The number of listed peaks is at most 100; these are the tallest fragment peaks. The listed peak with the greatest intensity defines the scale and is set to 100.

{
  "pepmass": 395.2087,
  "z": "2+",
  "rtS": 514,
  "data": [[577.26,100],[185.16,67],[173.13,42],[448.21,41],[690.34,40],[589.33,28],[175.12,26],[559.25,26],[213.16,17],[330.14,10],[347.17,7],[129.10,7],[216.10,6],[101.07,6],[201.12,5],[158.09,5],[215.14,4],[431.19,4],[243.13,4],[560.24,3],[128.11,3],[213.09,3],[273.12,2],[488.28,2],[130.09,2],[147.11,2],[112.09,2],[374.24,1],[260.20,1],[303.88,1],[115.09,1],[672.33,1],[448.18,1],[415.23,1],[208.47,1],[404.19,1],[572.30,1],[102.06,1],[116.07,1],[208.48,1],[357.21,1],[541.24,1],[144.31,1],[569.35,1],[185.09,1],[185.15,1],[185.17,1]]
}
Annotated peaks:
mz,ion
577.26,y5
185.16,a2
448.21,y4
690.34,y6
175.12,y1
559.25,y5-18
213.16,b2
330.14,y3-17
347.17,y3
216.10,y4-17(2+)
158.09,y1-17
215.14,int. LE-28
431.19,y4-17
243.13,int. LE
273.12,y2-17
112.09,immonium R-17
672.33,y6-18
102.06,immonium E
First choice: VLETGDR, 99%
Modified residues: none; Formula: C32H56N10O13; Calculated mass: 788.4028 Da; Precursor error: +0.0 ppm; Explained intensity: 74%; Bond coverage: 5 of 6; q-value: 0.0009; Protein match: Titin (TTN, Q8WZ42); Location: 14361-14367; Species: Homo sapiens; Measured neutral mass: 788.403 Da; Residues the ladder does not order: G5-D6

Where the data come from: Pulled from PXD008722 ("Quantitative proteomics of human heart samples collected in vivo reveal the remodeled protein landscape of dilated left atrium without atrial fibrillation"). Sample origin: Homo sapiens. The digestion used trypsin. Instrument and fragmentation method: Q Exactive, HCD.